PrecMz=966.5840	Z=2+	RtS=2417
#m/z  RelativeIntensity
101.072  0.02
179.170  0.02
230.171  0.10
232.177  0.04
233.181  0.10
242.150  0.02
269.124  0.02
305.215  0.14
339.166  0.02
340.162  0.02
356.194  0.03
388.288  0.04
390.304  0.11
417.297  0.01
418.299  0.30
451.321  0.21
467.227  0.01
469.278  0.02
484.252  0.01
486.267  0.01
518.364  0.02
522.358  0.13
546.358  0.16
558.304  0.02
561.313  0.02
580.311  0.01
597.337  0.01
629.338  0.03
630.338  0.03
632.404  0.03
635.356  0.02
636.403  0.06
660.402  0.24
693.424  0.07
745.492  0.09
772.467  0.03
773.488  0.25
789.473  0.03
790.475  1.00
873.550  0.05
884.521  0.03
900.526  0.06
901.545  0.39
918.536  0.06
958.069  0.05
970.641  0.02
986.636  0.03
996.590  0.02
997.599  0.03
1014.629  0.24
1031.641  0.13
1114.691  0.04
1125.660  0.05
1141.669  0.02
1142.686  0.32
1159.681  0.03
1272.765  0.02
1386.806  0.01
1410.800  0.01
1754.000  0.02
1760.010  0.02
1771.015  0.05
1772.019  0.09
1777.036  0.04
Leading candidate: (tmtpro)-LQNLQLQPGNAK(tmtpro) (0.99)
Mods: a TMTpro tag on the N-terminus and a TMTpro tag on K12
Molecular formula: C73[13C]14H148N20[15N]4O24
Theoretical neutral mass: 1931.1449 Da
Share of listed intensity explained: 81%
Protein match: Sterol carrier protein 2 (SCP2, P22307)
Residues: 535-546
Measured neutral mass: 1931.153 Da
Assignments: 101.07 (Q immonium), 242.15 (int. LQ), 269.12 (int. PGN), 305.22 (cleaved tag), 340.16 (int. PGNA), 356.19 (int. QNL), 390.30 (a1), 418.30 (b1), 451.32 (y1), 469.28 (int. NLQL), 484.25 (int. QNLQ), 518.36 (a2), 522.36 (y2), 546.36 (b2), 632.40 (a3), 636.40 (y3), 660.40 (b3), 693.42 (y4), 745.49 (a4), 773.49 (b4), 790.48 (y5), 873.55 (a5), 884.52 (b5-NH3), 901.55 (b5), 918.54 (y6), 958.07 (precursor-NH3²⁺), 986.64 (a6), 997.60 (b6-NH3), 1014.63 (b6), 1114.69 (a7), 1125.66 (b7-NH3), 1142.69 (b7), 1159.68 (y8), 1272.77 (y9), 1386.81 (y10), 1410.80 (b10)

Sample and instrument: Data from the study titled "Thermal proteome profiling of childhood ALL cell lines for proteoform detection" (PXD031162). Sample source (organism): Homo sapiens. The sample: material: cells; health: childhood B cell precursor acute lymphoblastic leukemia; extract: soluble protein after heat treatment; fraction: 56. The proteins were cleaved with trypsin. The fragmentation method was HCD, and the measurements were made on Q Exactive HF.